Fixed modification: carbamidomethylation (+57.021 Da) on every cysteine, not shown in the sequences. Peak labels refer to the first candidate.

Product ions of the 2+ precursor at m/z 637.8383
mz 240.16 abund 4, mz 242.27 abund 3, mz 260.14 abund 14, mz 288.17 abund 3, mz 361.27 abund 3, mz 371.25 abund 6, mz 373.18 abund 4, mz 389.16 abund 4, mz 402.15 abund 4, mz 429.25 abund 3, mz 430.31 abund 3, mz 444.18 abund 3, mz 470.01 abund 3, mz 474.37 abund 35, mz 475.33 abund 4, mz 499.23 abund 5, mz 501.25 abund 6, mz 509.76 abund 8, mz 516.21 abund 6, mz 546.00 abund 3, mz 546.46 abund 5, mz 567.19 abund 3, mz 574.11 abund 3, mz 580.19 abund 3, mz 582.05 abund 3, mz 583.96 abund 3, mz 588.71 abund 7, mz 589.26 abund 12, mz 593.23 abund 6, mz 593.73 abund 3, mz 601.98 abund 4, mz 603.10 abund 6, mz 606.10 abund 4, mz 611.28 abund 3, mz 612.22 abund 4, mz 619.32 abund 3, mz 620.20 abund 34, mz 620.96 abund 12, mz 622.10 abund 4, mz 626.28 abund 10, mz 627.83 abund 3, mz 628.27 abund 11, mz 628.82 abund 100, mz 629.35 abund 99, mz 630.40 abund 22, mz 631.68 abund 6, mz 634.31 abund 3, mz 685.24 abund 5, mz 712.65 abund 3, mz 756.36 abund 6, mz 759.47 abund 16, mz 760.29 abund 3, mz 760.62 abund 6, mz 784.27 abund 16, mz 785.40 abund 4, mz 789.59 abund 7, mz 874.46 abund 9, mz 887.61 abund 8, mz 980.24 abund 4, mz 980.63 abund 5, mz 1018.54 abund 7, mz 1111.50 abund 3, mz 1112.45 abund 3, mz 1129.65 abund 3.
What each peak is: {"y2 +LK": 260.14, "y3 +I": 373.18, "y4 +T": 474.37, "y6 +GV": 630.40, "y7 +E": 759.47, "y8 +Q": 887.61, "y9 +M": 1018.54, "y9(2+)": 509.76, "b4": 516.21, "y2-H2O": 242.27, "y10-NH3": 1129.65, "b2-NH3": 240.16, "b4-NH3": 499.23, "b5-NH3": 628.27, "b6-NH3": 685.24, "b7-NH3": 784.27, "b10-NH3": 1111.50, "a8": 874.46, "precursor-H2O(2+)": 628.82, "y4+i": 475.33, "y7+i": 760.29, "b7-NH3+i": 785.40}
Sequence: QQMQEGVTILK
Confidence in the match: very high, 99%
Calculated monoisotopic mass: 1273.6700 Da | Precursor mass error: -6.3 ppm | Bond coverage: 7 of 10 | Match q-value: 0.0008 | Protein's organism: Prymnesium parvum | Precursor neutral mass: 1273.662 Da

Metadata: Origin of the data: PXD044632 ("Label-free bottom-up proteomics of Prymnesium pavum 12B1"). The sample derives from Prymnesium parvum. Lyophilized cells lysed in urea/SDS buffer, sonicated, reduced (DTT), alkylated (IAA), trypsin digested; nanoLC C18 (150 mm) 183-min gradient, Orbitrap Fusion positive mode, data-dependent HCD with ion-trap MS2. Sample details: strain: 12B1; material: lyophilized cell pellet; extract: tryptic peptides (urea/SDS lysate). Digest: trypsin. The spectra come from Orbitrap Fusion, and fragmentation was by CID. Fragment masses are of low resolution, good to about 0.5 m/z.